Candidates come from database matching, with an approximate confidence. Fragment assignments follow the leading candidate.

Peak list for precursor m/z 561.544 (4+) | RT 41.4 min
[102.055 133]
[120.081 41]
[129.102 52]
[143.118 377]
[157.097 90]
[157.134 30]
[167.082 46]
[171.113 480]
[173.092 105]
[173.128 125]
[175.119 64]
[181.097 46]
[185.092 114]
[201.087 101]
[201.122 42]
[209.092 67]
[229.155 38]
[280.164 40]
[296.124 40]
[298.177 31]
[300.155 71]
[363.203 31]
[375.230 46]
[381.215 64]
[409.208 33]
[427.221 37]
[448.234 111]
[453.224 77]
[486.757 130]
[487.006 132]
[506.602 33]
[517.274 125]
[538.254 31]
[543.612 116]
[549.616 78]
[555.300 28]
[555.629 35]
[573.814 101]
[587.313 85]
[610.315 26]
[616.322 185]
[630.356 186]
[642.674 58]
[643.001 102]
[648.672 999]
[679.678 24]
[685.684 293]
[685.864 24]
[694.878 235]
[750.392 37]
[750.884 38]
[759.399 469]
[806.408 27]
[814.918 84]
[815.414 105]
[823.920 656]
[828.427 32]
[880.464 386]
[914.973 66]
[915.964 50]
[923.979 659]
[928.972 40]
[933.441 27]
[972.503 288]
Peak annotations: 175.119 is y1, 448.234 is y4, 453.224 is y7++, 517.274 is y8++, 573.814 is y9++, 630.356 is y10++, 694.878 is y11++, 759.399 is y12++, 506.602 is y12+++, 823.920 is y13++, 549.616 is y13+++, 880.464 is y14++, 587.313 is y14+++, 923.979 is y15++, 616.322 is y15+++, 972.503 is y16++, 648.672 is y16+++, 486.757 is y16++++, 171.113 is b2, 300.155 is b3, 750.392 is y12-H2O++, 750.884 is y12-NH3++, 814.918 is y13-H2O++, 815.414 is y13-NH3++, 914.973 is y15-H2O++, 143.118 is a2, 157.097 is internal-PS-CO, 167.082 is internal-PS-H2O, 173.092 is internal-AE-CO, 173.128 is internal-SL-CO, 185.092 is internal-PS, 201.087 is internal-AE, 201.122 is internal-SL, 280.164 is internal-PSL-H2O, 298.177 is internal-PSL, 427.221 is internal-EPSL, 102.055 is imm(E), 487.006 is y16++++ iso1
Rank 1: VAEPSLEEELLKWRDAAMR
How sure: confident
Competing matches: n/a
Modified residues: none; Calculated mass: 2242.1416 Da; Cleavages seen: 13 of 18; Protein match: Protein GrpE (grpE, B2UL08); Residues: 30-48; Taxon: Akkermansia muciniphila; Neutral mass: 2242.147 Da; Residues whose order the peaks leave open: V1-A2, W13-D15, A16-M18

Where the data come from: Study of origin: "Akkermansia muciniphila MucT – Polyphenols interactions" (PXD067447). Species: Akkermansia muciniphila ATCC BAA-835. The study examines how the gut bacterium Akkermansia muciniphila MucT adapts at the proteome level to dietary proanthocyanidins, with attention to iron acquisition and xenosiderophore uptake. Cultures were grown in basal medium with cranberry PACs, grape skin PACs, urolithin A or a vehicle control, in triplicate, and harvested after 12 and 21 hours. Experimental condition: strain: MucT (ATCC BAA-835); material: cells; medium: basal medium; treatment: vehicle control; time: 21 h. Cleavage enzyme: trypsin. Spectra were acquired by HCD fragmentation; the instrument was Orbitrap Exploris 480.